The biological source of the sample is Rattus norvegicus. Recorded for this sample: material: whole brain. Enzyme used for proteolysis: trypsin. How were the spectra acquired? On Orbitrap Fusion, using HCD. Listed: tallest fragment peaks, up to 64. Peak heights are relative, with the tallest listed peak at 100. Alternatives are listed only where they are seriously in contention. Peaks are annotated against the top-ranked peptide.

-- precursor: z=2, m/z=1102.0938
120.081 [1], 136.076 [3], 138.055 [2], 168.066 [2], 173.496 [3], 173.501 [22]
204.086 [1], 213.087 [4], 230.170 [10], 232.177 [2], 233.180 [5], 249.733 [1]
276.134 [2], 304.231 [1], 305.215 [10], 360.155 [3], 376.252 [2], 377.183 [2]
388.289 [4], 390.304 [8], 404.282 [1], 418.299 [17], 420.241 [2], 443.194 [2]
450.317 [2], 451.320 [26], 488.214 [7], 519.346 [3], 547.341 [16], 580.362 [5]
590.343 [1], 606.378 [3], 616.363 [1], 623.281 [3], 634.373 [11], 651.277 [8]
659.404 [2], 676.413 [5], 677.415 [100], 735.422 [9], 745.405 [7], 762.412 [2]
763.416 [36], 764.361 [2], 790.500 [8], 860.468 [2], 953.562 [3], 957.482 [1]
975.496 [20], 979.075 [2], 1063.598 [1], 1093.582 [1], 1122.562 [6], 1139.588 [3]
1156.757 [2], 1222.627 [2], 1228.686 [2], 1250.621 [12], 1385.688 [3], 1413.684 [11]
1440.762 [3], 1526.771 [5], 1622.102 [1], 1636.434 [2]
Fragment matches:
- 451.320: y(1) +K(tmtpro)
- 580.362: y(2) +E
- 677.415: y(3) +P
- 790.500: y(4) +I
- 953.562: y(5) +Y
- 1228.686: y(7) +FQ
- 1440.762: y(9) +PD
- 418.299: b(1) +(tmtpro)-L
- 547.341: b(2) +E
- 634.373: b(3) +S
- 763.416: b(4) +E
- 860.468: b(5) +P
- 975.496: b(6) +D
- 1122.562: b(7) +F
- 1250.621: b(8) +Q
- 1413.684: b(9) +Y
- 1526.771: b(10) +I
- 659.404: y(3)-H2O
- 616.363: b(3)-H2O
- 745.405: b(4)-H2O
- 957.482: b(6)-H2O
- 390.304: a(1)
- 519.346: a(2)
- 606.378: a(3)
- 735.422: a(4)
- 1222.627: a(8)
- 1385.688: a(9)
- 1093.582: parent-NH3 2+
- 213.087: int(PD)
- 276.134: int(FQ)
- 360.155: int(PDF)
- 488.214: int(PDFQ)
- 651.277: int(PDFQY)
- 764.361: int(PDFQYI)
- 120.081: imm(F)
- 136.076: imm(Y)
- 305.215: intact tag
Call: (tmtpro)-LESEPDFQYIPEK(tmtpro) (0.99)
PTMs: a TMTpro tag on the N-terminus and a TMTpro tag on K13
Molecular formula: C89[13C]14H157N17[15N]4O31
Precursor error: +1.1 ppm
Explained intensity: 81%
Protein match: Tyrosine-protein phosphatase non-receptor type (Ptpn4, G3V6B9)